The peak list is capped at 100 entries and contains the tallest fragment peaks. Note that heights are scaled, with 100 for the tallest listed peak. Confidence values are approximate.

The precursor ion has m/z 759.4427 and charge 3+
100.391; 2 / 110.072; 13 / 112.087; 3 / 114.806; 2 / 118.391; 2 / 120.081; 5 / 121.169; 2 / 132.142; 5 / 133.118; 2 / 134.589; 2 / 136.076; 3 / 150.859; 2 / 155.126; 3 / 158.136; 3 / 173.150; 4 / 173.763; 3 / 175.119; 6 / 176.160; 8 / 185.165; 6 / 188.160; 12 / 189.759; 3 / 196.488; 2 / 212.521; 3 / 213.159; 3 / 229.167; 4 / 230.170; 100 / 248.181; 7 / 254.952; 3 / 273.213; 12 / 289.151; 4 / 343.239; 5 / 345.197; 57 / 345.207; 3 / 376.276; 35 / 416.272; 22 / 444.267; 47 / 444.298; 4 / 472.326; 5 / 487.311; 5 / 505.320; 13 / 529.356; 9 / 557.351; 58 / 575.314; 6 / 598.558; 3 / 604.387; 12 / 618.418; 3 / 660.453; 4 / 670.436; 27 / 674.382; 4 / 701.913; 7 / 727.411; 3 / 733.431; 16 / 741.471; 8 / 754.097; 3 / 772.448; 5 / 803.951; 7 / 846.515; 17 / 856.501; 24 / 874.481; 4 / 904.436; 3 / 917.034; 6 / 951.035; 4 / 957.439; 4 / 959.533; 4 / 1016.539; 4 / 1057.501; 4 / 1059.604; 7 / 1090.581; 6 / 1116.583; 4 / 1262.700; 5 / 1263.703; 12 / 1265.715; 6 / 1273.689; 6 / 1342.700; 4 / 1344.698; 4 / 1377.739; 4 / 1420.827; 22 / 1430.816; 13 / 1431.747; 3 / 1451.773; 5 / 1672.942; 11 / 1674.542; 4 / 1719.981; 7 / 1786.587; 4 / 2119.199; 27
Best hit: [TMT6plex]-DVIIADC[Carbamidomethyl]GK[TMT6plex]IEVEK[TMT6plex]
Estimated probability: 0.99
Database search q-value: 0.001; Neutral mass: 2275.306 Da
Peak labels: 185.17: int VI-CO | 213.16: int VI | 230.17: intact tag | 345.20: b1 | 376.28: y1 | 416.27: a2 | 444.27: b2 | 487.31: y2-H2O | 505.32: y2 | 529.36: a3 | 557.35: b3 | 575.31: int C[Carbamidomethyl]GK[TMT6plex] | 604.39: y3 | 670.44: b4 | 701.91: y8-H2O++ | 733.43: y4 | 741.47: b5 | 772.45: b10++ | 803.95: y10++ | 846.52: y5 | 856.50: b6 | 917.03: y12++ | 951.04: b13++ | 1016.54: b7 | 1420.83: y8 | 1430.82: b9 | 1672.94: b11 | 1719.98: y11

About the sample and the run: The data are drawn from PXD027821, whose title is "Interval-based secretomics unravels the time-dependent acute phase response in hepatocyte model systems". The material is from Homo sapiens. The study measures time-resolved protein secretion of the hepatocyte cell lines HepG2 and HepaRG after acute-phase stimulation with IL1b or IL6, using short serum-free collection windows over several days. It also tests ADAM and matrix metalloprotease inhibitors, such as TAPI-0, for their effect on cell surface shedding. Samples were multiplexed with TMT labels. Experimental condition: material: secretome (cell culture supernatant). The proteins underwent trypsin digestion. Data were collected on Q Exactive.